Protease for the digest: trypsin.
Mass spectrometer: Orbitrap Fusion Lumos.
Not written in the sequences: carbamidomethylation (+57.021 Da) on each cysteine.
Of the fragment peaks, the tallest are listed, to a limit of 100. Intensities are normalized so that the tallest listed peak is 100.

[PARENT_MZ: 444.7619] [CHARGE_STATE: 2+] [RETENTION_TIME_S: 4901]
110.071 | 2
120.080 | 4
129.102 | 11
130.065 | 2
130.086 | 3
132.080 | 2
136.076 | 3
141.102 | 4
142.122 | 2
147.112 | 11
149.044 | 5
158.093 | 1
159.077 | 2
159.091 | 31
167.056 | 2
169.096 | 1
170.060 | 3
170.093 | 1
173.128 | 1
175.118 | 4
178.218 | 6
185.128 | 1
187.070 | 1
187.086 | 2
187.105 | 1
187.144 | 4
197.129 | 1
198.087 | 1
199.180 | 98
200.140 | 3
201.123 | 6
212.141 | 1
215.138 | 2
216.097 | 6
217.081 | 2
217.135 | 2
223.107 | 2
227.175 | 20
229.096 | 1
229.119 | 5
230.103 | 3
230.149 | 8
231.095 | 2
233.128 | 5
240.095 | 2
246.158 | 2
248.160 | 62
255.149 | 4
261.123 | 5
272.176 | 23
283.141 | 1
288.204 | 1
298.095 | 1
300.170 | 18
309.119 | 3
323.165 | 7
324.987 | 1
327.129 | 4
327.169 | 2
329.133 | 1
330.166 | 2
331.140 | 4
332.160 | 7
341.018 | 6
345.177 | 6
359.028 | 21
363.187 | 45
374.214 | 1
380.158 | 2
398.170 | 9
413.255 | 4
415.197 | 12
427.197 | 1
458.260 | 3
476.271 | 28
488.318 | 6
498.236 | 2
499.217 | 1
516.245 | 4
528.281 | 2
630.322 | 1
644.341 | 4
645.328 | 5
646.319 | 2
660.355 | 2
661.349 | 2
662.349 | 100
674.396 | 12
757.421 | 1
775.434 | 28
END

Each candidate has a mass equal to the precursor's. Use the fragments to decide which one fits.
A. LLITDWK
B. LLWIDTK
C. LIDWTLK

B (LLWIDTK).

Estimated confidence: 99%
Interpreted peaks:
129.102 y_1-H2O
130.086 y_1-NH3
147.112 y_1
159.091 Imm-W
199.180 a_2
201.123 internal ID-CO
217.081 internal DT
227.175 b_2
229.119 internal ID
230.149 y_2-H2O
248.160 y_2
272.176 internal LW-CO
300.170 internal LW
323.165 y_5-NH3(2+)
330.166 internal IDT
345.177 y_3-H2O
363.187 y_3
413.255 b_3
415.197 internal WID
458.260 y_4-H2O
476.271 y_4
516.245 internal WIDT
528.281 internal LWID
644.341 y_5-H2O
645.328 y_5-NH3
662.349 y_5
757.421 y_6-H2O
775.434 y_6